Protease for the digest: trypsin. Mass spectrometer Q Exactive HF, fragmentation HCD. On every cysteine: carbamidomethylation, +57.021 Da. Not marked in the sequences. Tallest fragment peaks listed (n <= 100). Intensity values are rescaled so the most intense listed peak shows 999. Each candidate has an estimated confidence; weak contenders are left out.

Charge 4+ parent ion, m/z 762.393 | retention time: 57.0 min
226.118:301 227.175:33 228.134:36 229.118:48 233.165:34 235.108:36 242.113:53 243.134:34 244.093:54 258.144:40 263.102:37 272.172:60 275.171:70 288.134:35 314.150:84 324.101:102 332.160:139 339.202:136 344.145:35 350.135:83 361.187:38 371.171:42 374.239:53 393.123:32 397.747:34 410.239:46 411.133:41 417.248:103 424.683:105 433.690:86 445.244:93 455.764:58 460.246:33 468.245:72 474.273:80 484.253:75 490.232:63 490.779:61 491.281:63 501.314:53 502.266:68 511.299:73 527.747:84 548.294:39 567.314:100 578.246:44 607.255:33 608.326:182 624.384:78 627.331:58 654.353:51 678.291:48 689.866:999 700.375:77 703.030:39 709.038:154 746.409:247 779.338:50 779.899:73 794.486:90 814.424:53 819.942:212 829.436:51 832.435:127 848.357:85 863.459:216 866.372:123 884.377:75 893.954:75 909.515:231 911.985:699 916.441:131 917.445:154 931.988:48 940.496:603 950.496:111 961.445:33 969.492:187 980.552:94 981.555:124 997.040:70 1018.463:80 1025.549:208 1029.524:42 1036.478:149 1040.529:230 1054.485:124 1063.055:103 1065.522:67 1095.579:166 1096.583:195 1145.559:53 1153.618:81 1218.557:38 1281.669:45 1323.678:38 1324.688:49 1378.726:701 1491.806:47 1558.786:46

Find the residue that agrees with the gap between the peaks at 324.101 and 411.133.
A gap of 87.032 fits serine (S), residue mass 87.032.

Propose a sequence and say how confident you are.
YCSLTATSLGLGPSFLPQIAHAMETKPR 0.99

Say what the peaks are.
689.866 -> y12 2+, 1378.726 -> y12, 911.985 -> y16 2+, 940.496 -> y17 2+, 226.118 -> int(PQ), 746.409 -> y13 2+, 1040.529 -> y9, 863.459 -> y15 2+, 819.942 -> y14 2+, 1025.549 -> y19 2+, 969.492 -> y8, 608.326 -> y16 3+, 1036.478 -> b10-H2O, 332.160 -> int(PSF), 339.202 -> int(LPQ), 832.435 -> y7, 1054.485 -> b10, 866.372 -> b8-H2O, 324.101 -> b2, 445.244 -> int(PSFL), 314.150 -> int(PSF-H2O), 1153.618 -> y10, 884.377 -> b8, 997.040 -> y18 2+, 490.232 -> int(METK), 272.172 -> y2, 627.331 -> y17 3+, 242.113 -> int(GPS), 814.424 -> y7-H2O, 501.314 -> y4, 779.338 -> b7-H2O, 931.988 -> y17-NH3 2+, 678.291 -> b6-H2O, 1491.806 -> y13, 410.239 -> int(PQIA), 1281.669 -> y11, 411.133 -> b3, 258.144 -> int(SLG), 235.108 -> int(SF), 228.134 -> int(GLG), 460.246 -> y12 3+, 607.255 -> b5-H2O, 393.123 -> b3-H2O

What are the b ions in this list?
b2, b3, b8 and b10.

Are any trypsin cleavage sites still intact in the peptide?
Missed cleavages: none.

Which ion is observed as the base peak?
Ion: y12 2+. m/z: 689.866. Corresponds to the last 12 residues (PQIAHAMETKPR), charge 2+.

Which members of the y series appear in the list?
y2, y4, y7, y8, y9, y10, y11, y12, y13, y14, y15, y16, y17, y18 and y19.